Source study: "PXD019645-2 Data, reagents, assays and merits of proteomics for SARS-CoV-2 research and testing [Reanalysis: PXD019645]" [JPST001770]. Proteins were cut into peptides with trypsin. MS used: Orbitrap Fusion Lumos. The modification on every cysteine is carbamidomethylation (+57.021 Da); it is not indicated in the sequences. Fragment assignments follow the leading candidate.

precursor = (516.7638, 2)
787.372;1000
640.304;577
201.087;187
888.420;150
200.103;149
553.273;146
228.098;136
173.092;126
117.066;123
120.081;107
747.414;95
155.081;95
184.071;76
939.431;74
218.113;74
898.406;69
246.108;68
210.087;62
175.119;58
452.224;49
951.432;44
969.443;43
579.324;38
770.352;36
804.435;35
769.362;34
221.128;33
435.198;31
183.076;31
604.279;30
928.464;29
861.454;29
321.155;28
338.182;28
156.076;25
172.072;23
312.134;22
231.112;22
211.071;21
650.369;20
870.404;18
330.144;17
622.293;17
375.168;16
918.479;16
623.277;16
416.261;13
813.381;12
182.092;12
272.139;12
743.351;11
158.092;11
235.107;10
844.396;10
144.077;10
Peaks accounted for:
144.077,a2
158.092,y1-NH3
172.072,b2
175.119,y1
416.261,y3
579.324,y4
747.414,y6
804.435,y7
861.454,y8
918.479,y9
Putative IDs:
1) NGGGPAYQLR | very likely
Mods: none | Formula: C44H69N15O14 | Calculated monoisotopic mass: 1031.5148 Da | Mass error: -1.7 ppm | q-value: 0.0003 | Neutral mass: 1031.513 Da | Residues the ladder does not order: P5-A6, Q8-L9